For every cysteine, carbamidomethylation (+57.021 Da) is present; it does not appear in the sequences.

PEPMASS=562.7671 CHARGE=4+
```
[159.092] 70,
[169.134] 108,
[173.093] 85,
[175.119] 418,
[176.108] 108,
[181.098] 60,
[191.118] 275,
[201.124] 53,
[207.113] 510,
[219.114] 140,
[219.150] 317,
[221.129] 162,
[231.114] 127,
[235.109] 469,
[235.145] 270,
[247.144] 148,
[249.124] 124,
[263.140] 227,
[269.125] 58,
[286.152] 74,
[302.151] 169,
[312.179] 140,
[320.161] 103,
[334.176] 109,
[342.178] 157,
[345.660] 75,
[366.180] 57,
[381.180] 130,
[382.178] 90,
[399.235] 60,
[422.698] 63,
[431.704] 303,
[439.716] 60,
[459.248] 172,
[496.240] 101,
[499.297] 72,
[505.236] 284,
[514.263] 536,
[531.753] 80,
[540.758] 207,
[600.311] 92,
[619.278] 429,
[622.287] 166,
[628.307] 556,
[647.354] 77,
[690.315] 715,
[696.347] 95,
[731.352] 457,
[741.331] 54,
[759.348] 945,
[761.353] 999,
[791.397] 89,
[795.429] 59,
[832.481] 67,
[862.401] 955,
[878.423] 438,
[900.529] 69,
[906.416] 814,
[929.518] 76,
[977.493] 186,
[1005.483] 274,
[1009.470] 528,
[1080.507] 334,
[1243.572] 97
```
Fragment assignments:
- 175.119: y1
- 312.179: y2
- 459.248: y3
- 619.278: y4
- 690.315: y5
- 345.660: y5^2+
- 761.353: y6
- 381.180: y6^2+
- 862.401: y7
- 431.704: y7^2+
- 1009.470: y8
- 505.236: y8^2+
- 1080.507: y9
- 540.758: y9^2+
- 1243.572: y10
- 622.287: y10^2+
- 286.152: b2
- 399.235: b3
- 514.263: b4
- 628.307: b6
- 759.348: b7
- 906.416: b8
- 1005.483: b9
- 422.698: y7-H2O^2+
- 531.753: y9-H2O^2+
- 269.125: b2-NH3
- 191.118: b3-H2O^2+
- 249.124: b4-NH3^2+
- 741.331: b7-H2O
- 600.311: a6
- 731.352: a7
- 878.423: a8
- 977.493: a9
- 173.093: int. TA
- 207.113: int. YA-CO
- 219.114: int. AF
- 219.150: int. FV-CO
- 235.109: int. YA
- 235.145: int. VY-CO
- 247.144: int. FV
- 263.140: int. VY
- 302.151: int. AFT-H2O
- 320.161: int. AFT
- 334.176: int. VYA
- 382.178: int. YAF
Peptide call: ERIN[+0.9840]GGMFVYAFTAACFHR 0.98
Chemical formula: C101H146N28O27S2 | Monoisotopic mass: 2247.0354 Da | Precursor mass error: +1.7 ppm | Backbone bonds with an ion: 16 of 18 | Residues whose order the peaks leave open: E1-R2

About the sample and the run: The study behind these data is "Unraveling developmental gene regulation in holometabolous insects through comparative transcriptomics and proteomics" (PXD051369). Material from Bombyx mori was analysed. Proteolytic enzyme: trypsin. Data were collected with HCD fragmentation on Orbitrap Exploris 480.